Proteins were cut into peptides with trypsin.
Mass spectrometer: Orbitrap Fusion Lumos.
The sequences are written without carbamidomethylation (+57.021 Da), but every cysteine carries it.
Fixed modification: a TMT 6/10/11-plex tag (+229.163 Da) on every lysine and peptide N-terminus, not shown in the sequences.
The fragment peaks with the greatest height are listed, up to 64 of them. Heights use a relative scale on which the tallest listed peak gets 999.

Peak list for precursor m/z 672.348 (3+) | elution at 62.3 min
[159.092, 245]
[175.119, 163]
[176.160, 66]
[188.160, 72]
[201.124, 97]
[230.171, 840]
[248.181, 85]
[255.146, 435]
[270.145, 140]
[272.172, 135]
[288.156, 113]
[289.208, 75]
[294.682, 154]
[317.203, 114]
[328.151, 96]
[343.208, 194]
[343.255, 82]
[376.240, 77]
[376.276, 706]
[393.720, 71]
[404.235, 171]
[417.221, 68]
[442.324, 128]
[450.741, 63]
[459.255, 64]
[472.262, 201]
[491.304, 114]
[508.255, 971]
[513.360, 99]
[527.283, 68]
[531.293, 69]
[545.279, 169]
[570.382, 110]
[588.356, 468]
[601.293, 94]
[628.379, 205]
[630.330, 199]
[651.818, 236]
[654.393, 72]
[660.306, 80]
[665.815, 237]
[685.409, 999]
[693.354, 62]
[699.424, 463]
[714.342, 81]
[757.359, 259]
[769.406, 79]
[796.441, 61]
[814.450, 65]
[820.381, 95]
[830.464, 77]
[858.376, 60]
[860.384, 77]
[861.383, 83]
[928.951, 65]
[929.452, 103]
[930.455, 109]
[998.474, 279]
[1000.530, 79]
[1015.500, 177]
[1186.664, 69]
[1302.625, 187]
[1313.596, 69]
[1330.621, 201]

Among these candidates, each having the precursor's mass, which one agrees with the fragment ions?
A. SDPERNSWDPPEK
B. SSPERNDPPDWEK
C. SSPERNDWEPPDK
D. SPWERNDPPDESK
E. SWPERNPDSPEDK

Choice C, SSPERNDWEPPDK. The matched b and y ions number 9 for A, 11 for B, 21 for C, 3 for D and 4 for E.

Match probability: 99%
Peaks accounted for:
685.409,y4
508.255,b7(2+)
230.171,cleaved tag
376.276,y1
588.356,y3
998.474,b7-NH3
159.092,imm. W
665.815,b9(2+)
1330.621,b9
630.330,b4
343.208,y4(2+)
1302.625,a9
1015.500,b7
404.235,b2
294.682,y3(2+)
317.203,b1
491.304,y2
820.381,b12(2+)
601.293,b8(2+)
714.342,b10(2+)
1000.530,y6
769.406,b5-NH3
376.240,a2
289.208,a1
393.720,b5(2+)
1313.596,b9-NH3
814.450,y5
450.741,b6(2+)
693.354,y9(2+)
796.441,y5-H2O